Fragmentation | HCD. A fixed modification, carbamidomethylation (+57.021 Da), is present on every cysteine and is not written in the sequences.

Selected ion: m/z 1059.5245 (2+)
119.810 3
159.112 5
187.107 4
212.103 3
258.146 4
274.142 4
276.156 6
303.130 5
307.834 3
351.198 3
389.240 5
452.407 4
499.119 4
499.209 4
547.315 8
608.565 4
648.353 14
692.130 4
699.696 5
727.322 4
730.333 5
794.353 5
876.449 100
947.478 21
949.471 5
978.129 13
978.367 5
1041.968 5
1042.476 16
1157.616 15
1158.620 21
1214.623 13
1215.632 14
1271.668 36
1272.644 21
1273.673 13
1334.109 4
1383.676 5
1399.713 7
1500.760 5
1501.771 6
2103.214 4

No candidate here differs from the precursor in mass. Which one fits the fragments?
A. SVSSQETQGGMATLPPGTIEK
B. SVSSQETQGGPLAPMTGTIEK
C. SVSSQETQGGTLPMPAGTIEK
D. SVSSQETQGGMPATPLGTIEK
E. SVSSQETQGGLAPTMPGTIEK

Option B.

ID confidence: 0.99
Labelled peaks: y2+ at 276.16; y3+ at 389.24; y5+ at 547.32; y6+ at 648.35; y8+ at 876.45; y9+ at 947.48; y11+ at 1157.62; y12+ at 1214.62; y13+ at 1271.67; y14+ at 1399.71; y15+ at 1500.76; b2+ at 187.11; b3+ at 274.14; y2-H2O+ at 258.15; a2+ at 159.11; GGP internal at 212.10; SSQ internal at 303.13; y11+ iso1 at 1158.62; y12+ iso1 at 1215.63; y15+ iso1 at 1501.77